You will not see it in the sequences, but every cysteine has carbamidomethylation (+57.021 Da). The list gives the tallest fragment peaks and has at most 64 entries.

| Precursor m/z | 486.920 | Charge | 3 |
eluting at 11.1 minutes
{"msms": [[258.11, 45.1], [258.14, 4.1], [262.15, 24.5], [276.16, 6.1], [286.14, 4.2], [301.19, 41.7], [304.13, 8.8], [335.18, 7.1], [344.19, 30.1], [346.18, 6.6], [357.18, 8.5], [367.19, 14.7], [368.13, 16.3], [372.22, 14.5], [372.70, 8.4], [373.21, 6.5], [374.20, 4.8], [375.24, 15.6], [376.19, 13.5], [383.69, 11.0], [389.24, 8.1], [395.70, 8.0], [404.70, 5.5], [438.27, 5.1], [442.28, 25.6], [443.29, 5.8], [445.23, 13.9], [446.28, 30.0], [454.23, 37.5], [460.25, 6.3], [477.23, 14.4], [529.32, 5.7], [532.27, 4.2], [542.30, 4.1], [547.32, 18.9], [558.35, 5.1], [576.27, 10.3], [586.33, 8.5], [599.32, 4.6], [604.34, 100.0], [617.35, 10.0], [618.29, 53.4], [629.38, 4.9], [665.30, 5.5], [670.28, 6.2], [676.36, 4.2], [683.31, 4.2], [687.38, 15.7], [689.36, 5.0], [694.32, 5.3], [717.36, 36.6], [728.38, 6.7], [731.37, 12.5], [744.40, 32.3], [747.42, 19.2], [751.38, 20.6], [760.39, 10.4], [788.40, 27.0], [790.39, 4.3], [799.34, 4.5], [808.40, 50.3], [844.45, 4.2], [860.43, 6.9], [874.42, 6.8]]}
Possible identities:
* GKTGPSADQEVLEK 90%
Calculated mass: 1457.7362 Da
Matched intensity: 10%
Bond coverage: 6 of 13
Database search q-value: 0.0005
Protein: DNA polymerase I (polA, A0AAE6FZW6)
Protein's organism: Myxococcus xanthus
Precursor neutral mass: 1457.738 Da
Fragment assignments:
344.19	b4
477.23	b10-H2O++
617.35	y5
389.24	y3
860.43	y7
728.38	y6-NH3
373.21	y6++
276.16	y2
599.32	b7
258.14	y2-H2O
Likely co-fragmented peptide: YGM(ox)GTAISR [z=2] - y2 262.15, b3 368.13, y3 375.24, y5 547.32, y6 604.34, y7 751.38, y8 808.40

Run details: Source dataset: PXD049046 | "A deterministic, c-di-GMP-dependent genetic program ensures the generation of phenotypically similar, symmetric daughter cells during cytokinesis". The sample originates from Myxococcus xanthus. The enzyme used for digestion was trypsin. Which instrument and fragmentation? Orbitrap Exploris 480 and HCD.